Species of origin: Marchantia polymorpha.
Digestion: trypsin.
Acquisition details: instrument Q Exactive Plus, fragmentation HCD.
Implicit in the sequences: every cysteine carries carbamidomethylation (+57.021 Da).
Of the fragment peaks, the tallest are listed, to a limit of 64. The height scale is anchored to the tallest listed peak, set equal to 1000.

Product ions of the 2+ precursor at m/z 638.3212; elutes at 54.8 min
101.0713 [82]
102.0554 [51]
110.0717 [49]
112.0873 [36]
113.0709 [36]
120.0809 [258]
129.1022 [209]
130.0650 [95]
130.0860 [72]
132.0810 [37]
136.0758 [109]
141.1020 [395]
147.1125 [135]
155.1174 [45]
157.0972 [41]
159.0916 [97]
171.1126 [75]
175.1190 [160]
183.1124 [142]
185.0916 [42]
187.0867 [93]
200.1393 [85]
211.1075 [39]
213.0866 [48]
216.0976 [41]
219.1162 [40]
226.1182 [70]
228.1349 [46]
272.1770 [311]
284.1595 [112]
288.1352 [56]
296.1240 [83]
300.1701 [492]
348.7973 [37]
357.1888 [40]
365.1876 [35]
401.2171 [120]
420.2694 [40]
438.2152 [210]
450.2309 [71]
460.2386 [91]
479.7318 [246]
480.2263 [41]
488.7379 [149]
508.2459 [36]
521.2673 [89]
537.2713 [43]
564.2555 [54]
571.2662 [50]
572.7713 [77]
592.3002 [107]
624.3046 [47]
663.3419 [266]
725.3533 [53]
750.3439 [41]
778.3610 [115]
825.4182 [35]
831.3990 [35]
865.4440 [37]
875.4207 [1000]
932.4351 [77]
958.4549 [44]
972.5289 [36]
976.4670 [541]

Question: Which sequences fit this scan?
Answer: IWTPDAAASTSR, probability 99%

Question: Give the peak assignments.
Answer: 875.4207 y(9), 976.4670 y(10), 300.1701 b(2), 272.1770 a(2), 663.3419 y(7), 479.7318 y(10)-H2O^2+, 438.2152 y(9)^2+, 175.1190 y(1), 488.7379 y(10)^2+, 401.2171 b(3), 778.3610 y(8), 592.3002 y(6), 159.0916 imm(W), 521.2673 y(5), 572.7713 y(11)-H2O^2+, 450.2309 y(4), 288.1352 WT internal, 213.0866 PD internal, 958.4549 y(10)-H2O, 185.0916 PD-CO internal, 480.2263 y(10)-NH3^2+, 112.0873 imm(R-NH3)

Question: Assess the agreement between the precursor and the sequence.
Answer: The error is +1.8 ppm, given a calculated m/z of 638.3200.

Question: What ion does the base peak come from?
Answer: That's y(9) at m/z 875.4207, in other words the last 9 residues (PDAAASTSR), charge 1+.

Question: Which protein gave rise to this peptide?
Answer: ARMC9 CTLH-like domain-containing protein (Mp_1g02730, A0AAF6AKU1), residues 372 to 383.